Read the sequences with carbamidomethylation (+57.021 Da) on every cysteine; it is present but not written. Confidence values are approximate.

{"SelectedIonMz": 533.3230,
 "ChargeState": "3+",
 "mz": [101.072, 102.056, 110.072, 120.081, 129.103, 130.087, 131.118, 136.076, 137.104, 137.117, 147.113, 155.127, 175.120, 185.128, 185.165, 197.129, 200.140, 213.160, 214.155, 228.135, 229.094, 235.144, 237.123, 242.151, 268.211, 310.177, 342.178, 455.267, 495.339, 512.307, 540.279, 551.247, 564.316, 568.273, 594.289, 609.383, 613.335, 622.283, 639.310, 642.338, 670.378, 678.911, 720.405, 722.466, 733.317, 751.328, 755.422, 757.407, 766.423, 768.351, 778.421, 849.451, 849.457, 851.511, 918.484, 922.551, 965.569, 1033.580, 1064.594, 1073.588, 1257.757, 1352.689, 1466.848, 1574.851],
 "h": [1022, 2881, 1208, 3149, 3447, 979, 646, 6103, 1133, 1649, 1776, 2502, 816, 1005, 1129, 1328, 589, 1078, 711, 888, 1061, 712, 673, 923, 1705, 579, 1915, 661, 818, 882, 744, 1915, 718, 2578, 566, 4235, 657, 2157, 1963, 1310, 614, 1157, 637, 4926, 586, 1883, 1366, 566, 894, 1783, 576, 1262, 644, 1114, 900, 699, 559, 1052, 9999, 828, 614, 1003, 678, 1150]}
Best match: LQVAYHR[+10.0083]EPLILK[+8.0142]
Estimated probability: 0.30
Precursor neutral mass: 1596.947 Da
Identified fragments: 101.072 = Q immonium, 102.056 = E immonium, 110.072 = H immonium, 136.076 = Y immonium, 137.117 = y1-H2O, 155.127 = y1, 214.155 = a2, 242.151 = b2, 268.211 = y2, 678.911 = y11++, 1257.757 = y10

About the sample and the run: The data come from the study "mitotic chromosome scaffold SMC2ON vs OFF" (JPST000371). The analysed material came from Gallus gallus. Conditions of this sample: material: mitotic chromosome scaffold; silac mix: SMC2 on versus SMC2 off. Digest: trypsin. Tandem mass spectra were obtained on LTQ Orbitrap Velos.